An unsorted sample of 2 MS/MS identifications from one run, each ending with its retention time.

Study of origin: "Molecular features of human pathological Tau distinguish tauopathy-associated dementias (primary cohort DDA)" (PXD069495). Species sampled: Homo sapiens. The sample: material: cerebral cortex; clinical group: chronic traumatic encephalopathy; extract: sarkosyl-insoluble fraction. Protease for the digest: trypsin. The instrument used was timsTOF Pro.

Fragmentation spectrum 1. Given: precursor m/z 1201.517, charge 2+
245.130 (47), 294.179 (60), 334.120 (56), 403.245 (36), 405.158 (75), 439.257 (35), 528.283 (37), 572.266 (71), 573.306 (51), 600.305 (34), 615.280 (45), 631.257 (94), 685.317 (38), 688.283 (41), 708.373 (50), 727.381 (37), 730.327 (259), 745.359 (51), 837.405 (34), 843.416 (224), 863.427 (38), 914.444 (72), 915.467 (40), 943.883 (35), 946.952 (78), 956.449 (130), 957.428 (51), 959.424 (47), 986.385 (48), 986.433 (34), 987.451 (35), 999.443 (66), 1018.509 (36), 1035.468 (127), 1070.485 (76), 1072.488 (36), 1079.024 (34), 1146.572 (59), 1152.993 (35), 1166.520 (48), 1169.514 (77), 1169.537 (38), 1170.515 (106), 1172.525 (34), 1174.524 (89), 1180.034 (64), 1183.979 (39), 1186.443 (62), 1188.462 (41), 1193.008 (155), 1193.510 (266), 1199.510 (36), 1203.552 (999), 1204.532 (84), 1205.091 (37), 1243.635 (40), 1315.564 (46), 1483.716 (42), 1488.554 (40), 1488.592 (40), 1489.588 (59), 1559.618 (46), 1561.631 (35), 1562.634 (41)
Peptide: WM[Oxidation]APEVIAC[Propionamide]DENPDATYDFK
Probability: 0.90
Next best: W[Oxidation]MAPEVIAC[Propionamide]DENPDATYDFK, 0.10
Positional isomers that this scan does not fully resolve.
Interpreted peaks, assuming the first: y2 = 294.179 | b2 = 334.120 | b3 = 405.158 | int(PEVI) = 439.257 | y4 = 572.266 | b5 = 631.257 | b6 = 730.327 | b7 = 843.416 | b8 = 914.444 | y8 = 956.449 | y17²⁺ = 999.443 | y9 = 1070.485 | p-CH4SO²⁺ = 1169.514 | p-NH3²⁺ = 1193.008 | p-NH3²⁺ 13C = 1193.510 | y10 = 1199.510 | y12 = 1488.592 | y12 13C = 1489.588 | y13 = 1559.618
Elution time: 74.3 minutes

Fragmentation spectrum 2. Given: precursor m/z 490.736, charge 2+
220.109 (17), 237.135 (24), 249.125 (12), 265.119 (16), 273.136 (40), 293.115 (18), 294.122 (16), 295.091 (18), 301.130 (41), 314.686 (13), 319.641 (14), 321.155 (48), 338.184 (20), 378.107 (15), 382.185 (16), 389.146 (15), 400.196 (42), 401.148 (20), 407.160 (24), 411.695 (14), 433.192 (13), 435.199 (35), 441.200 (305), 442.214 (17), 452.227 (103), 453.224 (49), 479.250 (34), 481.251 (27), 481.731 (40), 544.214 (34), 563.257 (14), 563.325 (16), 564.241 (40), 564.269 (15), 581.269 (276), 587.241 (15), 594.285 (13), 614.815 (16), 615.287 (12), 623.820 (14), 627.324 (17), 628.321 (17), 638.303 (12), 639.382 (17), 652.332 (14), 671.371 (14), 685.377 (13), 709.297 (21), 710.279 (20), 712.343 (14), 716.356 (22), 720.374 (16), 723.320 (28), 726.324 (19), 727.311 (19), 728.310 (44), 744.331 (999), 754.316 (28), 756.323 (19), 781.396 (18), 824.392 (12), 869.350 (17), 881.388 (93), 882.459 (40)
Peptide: VHYENYR
Probability: 0.99
Interpreted peaks: b2 = 237.135 | b4²⁺ = 265.119 | int(HY-CO) = 273.136 | int(YE) = 293.115 | int(HY) = 301.130 | y2-NH3 = 321.155 | y2 = 338.184 | b3-H2O = 382.185 | int(YEN-H2O) = 389.146 | b3 = 400.196 | int(YEN) = 407.160 | y3-NH3 = 435.199 | y6²⁺ = 441.200 | y3 = 452.227 | p-H2O²⁺ = 481.731 | int(HYEN) = 544.214 | y4-H2O = 563.257 | y4-NH3 = 564.241 | y4 = 581.269 | y5-H2O = 726.324 | y5-NH3 = 727.311 | y5 = 744.331 | y6 = 881.388
Elution time: 34.3 minutes